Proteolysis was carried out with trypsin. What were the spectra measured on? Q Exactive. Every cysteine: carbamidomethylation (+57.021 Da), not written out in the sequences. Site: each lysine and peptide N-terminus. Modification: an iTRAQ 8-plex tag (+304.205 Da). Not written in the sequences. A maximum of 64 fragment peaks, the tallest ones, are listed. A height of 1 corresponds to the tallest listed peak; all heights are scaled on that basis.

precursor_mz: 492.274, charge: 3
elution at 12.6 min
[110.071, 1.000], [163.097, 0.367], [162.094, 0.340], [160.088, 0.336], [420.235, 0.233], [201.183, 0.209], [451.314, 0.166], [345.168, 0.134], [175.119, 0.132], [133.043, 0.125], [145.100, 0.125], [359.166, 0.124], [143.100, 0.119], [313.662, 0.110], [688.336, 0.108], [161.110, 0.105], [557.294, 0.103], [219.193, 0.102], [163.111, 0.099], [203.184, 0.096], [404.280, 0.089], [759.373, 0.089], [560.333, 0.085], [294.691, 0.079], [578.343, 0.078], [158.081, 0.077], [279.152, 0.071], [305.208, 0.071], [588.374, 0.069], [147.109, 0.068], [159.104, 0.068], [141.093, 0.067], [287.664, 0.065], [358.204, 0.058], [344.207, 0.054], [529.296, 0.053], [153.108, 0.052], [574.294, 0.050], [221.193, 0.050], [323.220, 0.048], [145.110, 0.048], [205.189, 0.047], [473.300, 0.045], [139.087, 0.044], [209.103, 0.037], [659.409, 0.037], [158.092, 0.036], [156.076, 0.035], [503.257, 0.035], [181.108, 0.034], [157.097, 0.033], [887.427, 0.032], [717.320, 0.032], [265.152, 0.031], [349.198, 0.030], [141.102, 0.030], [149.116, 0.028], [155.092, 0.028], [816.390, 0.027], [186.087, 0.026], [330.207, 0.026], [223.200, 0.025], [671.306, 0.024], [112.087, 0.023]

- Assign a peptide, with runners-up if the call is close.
  DHCVAHK (good)

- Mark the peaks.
  110.071 (imm H); 133.043 (imm C(cam)); 279.152 (b2²⁺); 294.691 (y2²⁺); 305.208 (tag ion); 330.207 (y3²⁺); 359.166 (b3²⁺); 420.235 (b1); 451.314 (y1); 529.296 (a2); 557.294 (b2); 588.374 (y2); 659.409 (y3); 717.320 (b3); 816.390 (b4); 887.427 (b5)

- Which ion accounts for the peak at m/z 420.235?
  Peak m/z 420.235 -> b1: the first residue (D), charge 1+.

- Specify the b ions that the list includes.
  b1, b2, b3, b4 and b5.

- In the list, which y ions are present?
  y1, y2 and y3.